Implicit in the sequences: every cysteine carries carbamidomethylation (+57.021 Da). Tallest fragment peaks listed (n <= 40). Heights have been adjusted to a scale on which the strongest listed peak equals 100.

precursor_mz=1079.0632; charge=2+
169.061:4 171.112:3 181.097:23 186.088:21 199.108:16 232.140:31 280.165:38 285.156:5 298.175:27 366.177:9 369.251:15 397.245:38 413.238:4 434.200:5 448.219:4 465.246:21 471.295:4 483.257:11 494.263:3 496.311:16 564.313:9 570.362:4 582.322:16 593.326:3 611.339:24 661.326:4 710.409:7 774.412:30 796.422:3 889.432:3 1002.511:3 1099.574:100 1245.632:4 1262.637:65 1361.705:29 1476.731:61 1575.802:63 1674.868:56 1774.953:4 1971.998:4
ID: GQPTVVVDVYPIDLVQSDGR
ID confidence: confident
Mods: none; Chemical formula: C95H153N25O32; Explained intensity: 93%; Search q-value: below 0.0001; From protein: DUF2849 domain-containing protein (CCNA_01176, A0A0H3C8U1); Residues: 47-66; Taxon: Caulobacter vibrioides; Observed mass: 2156.112 Da
Fragment assignments: b2-NH3 at 169.061, PT-CO internal at 171.112, PT-H2O internal at 181.097, b2 at 186.088, PT internal at 199.108, y2 at 232.140, PTV-H2O internal at 280.165, PTV internal at 298.175, b4-H2O at 366.177, PTVV internal at 397.245, VVVD internal at 413.238, y4 at 434.200, b5-H2O at 465.246, b5 at 483.257, PTVVV internal at 496.311, b6-H2O at 564.313, b6 at 582.322, PTVVVD internal at 611.339, y6 at 661.326, y7 at 774.412, b8 at 796.422, y8 at 889.432, y9 at 1002.511, y10 at 1099.574, y11 at 1262.637, y12 at 1361.705, y13 at 1476.731, y14 at 1575.802, y15 at 1674.868

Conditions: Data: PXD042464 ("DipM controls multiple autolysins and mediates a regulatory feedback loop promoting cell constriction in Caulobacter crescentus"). The sample comes from Caulobacter vibrioides. Experimental condition: strain: NA1000 derivative; material: cells; extract: anti-FLAG co-immunoprecipitation after formaldehyde crosslinking. Protein digestion was performed with trypsin. These are HCD spectra acquired on Q Exactive Plus.